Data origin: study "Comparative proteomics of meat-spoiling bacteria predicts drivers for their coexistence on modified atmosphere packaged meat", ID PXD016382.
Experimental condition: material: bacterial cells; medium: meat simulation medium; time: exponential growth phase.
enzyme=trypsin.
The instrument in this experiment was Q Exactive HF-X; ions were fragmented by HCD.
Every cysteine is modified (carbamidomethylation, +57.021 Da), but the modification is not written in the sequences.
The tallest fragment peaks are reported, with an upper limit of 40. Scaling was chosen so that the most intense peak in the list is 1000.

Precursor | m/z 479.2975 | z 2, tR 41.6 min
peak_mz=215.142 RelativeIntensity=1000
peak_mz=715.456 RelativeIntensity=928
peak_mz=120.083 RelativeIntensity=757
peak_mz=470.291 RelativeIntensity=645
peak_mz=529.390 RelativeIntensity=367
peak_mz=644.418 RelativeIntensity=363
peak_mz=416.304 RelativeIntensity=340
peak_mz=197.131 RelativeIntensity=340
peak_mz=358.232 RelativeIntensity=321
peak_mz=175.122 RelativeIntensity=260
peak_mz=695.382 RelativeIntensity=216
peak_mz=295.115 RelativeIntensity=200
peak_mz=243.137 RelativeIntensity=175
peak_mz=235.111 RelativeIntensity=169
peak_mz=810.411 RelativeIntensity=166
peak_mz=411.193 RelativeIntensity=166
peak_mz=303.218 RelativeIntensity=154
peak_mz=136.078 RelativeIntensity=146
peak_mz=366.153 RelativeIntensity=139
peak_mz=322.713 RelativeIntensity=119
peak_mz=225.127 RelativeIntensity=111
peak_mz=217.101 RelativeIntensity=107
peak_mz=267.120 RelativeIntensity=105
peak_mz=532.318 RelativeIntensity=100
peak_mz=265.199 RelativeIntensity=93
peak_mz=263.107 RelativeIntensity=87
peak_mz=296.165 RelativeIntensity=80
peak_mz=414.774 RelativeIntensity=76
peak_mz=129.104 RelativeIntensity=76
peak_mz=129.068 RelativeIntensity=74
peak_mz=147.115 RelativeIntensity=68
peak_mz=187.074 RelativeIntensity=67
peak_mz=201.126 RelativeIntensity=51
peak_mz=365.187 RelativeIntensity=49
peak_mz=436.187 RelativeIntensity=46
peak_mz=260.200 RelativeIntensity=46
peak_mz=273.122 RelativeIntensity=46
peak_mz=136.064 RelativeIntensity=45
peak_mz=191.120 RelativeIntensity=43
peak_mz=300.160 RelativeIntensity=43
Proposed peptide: EIADILKR
Assignment confidence: confident, 99%
Modifications: none
Elemental formula: C42H76N12O13
Mass error: +15.6 ppm
Intensity explained: 63%
Bonds covered: 7 of 7
Protein: Small ribosomal subunit protein uS8 (rpsH, A0A1D2LJB2)
Residues the ladder does not order: none
Matched peaks: a2 at 215.142; y6 at 715.456; precursor-H2O^2+ at 470.291; y4 at 529.390; y5 at 644.418; y3 at 416.304; y6^2+ at 358.232; y1 at 175.122; b2 at 243.137; b4-H2O at 411.193; y2 at 303.218; y5^2+ at 322.713; b2-H2O at 225.127; y4^2+ at 265.199; b3-H2O at 296.165; y7^2+ at 414.774; internal-AD at 187.074; internal-IAD at 300.160